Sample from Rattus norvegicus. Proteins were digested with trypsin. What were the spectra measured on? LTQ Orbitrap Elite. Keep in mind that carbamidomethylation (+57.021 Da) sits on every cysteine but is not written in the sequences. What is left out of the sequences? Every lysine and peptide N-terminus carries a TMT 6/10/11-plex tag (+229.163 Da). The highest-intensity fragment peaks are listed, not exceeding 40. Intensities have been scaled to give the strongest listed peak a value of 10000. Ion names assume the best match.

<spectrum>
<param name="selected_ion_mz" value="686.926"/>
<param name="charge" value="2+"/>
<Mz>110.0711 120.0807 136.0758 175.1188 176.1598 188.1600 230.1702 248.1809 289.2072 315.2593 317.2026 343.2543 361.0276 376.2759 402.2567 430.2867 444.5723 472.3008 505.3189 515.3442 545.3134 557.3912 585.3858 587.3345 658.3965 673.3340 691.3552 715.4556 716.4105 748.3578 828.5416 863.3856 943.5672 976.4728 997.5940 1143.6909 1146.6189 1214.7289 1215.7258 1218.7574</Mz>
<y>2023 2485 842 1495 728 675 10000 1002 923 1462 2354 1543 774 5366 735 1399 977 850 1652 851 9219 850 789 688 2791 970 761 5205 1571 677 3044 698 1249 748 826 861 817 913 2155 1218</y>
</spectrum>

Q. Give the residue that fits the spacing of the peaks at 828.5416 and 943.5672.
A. The gap comes to 115.0256. The residue that fits is aspartate (D), residue mass 115.0269.

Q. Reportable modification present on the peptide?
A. Nope.

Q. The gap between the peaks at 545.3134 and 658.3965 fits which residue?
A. The two peaks differ by 113.0831; this matches leucine or isoleucine (L/I), residue mass 113.0841.

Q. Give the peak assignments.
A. 376.2759 y1+ +K; 505.3189 y2+ +E; 715.4556 y4+ +PL; 828.5416 y5+ +L; 943.5672 y6+ +D; 317.2026 b1+ +S; 430.2867 b2+ +I; 545.3134 b3+ +D; 658.3965 b4+ +L; 289.2072 a1+; 230.1702 cleaved tag

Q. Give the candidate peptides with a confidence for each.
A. SIDLPLEK
Estimated confidence: 99%